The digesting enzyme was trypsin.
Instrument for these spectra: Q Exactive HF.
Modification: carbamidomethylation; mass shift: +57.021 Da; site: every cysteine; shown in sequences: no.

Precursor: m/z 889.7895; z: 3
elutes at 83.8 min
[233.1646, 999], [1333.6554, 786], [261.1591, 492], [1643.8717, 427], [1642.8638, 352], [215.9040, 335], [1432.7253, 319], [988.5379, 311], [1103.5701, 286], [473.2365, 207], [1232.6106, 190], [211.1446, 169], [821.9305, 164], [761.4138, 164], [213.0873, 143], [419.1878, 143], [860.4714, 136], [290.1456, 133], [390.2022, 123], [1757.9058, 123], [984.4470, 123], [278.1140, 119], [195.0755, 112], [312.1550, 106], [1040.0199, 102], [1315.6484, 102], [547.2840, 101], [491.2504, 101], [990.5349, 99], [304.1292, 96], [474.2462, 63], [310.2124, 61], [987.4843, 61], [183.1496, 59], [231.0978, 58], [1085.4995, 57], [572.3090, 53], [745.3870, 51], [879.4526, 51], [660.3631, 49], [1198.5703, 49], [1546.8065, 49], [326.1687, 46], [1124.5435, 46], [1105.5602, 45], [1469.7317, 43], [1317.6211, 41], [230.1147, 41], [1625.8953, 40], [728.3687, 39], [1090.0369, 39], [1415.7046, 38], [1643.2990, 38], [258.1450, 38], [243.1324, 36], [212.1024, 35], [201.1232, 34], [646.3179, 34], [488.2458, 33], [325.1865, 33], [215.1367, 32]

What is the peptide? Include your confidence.
1. FIETVGTYNPLVTEN(deam)QVTLKEDR	high, 95%

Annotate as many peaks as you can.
{"internal PL-CO": 183.15, "internal TV": 201.12, "internal PL": 211.14, "internal NP": 212.10, "internal ET-H2O": 213.09, "internal TL": 215.14, "internal ET": 231.10, "a2": 233.16, "internal IE": 243.13, "internal KE": 258.15, "b2": 261.16, "internal YN": 278.11, "y2": 290.15, "internal PLV": 310.21, "internal NPL": 325.19, "b3": 390.20, "y3": 419.19, "b4-H2O": 473.24, "internal YNPL": 488.25, "b4": 491.25, "y4": 547.28, "b5-H2O": 572.31, "y5": 660.36, "y6": 761.41, "y14(2+)": 821.93, "y8": 988.54, "y9": 1103.57, "y10": 1232.61, "y11-H2O": 1315.65, "y11": 1333.66, "y12-NH3": 1415.70, "y12": 1432.73, "y14": 1642.86, "y14 iso1": 1643.87}